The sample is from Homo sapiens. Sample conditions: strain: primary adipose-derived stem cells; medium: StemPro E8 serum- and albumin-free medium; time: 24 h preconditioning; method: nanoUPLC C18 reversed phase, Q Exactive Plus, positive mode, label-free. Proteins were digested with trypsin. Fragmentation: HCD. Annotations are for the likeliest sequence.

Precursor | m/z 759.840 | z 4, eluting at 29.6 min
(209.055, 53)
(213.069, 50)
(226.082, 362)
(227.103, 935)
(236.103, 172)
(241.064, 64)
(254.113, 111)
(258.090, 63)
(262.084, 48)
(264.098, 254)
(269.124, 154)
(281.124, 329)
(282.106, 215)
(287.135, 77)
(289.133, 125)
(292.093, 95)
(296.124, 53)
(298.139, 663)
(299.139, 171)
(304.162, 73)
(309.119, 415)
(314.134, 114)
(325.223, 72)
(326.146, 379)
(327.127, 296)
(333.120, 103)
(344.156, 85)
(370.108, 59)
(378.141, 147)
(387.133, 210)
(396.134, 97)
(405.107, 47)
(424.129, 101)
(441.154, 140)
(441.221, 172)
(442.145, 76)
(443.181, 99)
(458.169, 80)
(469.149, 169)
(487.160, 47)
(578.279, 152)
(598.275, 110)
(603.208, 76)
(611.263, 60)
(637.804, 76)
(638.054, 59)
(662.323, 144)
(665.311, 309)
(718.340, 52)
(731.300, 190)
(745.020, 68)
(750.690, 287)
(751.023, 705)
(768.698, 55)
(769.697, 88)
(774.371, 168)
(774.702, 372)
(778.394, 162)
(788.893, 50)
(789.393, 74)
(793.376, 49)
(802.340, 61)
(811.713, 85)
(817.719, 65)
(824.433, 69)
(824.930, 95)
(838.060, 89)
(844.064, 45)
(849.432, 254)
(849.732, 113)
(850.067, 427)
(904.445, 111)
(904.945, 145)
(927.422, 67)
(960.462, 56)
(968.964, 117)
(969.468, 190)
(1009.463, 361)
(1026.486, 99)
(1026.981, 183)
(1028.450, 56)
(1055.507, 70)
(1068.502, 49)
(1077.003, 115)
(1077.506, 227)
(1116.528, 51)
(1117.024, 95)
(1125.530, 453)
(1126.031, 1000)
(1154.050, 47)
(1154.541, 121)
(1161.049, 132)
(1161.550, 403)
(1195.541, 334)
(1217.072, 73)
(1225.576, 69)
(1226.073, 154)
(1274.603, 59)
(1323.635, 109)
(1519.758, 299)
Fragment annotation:
* 287.135 = y2-NH3+
* 296.124 = internal PTD-H2O
* 298.139 = internal PEA
* 304.162 = y2+
* 314.134 = internal PTD
* 325.223 = internal KPV
* 387.133 = internal C(+57.02)PE
* 405.107 = internal DEC(+57.02)
* 441.221 = y3+
* 458.169 = internal C(+57.02)PEA
* 578.279 = y4+
* 598.275 = y9++
* 603.208 = internal PTDEC(+57.02)
* 611.263 = internal PEAPTD
* 662.323 = y10++
* 665.311 = y5+
* 718.340 = y17+++
* 731.300 = internal PTDEC(+57.02)K
* 750.690 = y18+++
* 751.023 = y18+++ M+1
* 774.371 = y19+++
* 774.702 = y19+++ M+1
* 778.394 = y6+
* 824.433 = y13++
* 824.930 = y13++ M+1
* 849.432 = y7+
* 849.732 = y21+++
* 904.445 = y14++
* 904.945 = y14++ M+1
* 960.462 = y15-NH3++
* 968.964 = y15++
* 969.468 = y15++ M+1
* 1009.463 = y8+
* 1026.486 = y16++
* 1026.981 = y16++ M+1
* 1077.003 = y17++
* 1077.506 = y17++ M+1
* 1116.528 = y18-H2O++
* 1117.024 = y18-NH3++
* 1125.530 = y18++
* 1126.031 = y18++ M+1
* 1161.049 = y19++
* 1195.541 = y9+
* 1225.576 = y20++
* 1226.073 = y20++ M+1
* 1323.635 = y10+
* 1519.758 = y12+
Peptide call: (+42.01)-EGTC(+57.02)PEAPTDEC(+57.02)KPVKWC(+57.02)ALSHHER
ID confidence: very strong, 99%
Next best: none in contention
Explained intensity: 55%
Protein match: Serotransferrin (TF, P02787)
Organism: Homo sapiens
Order not fixed by the main ion series: E1-C4, P14-V15, E24-R25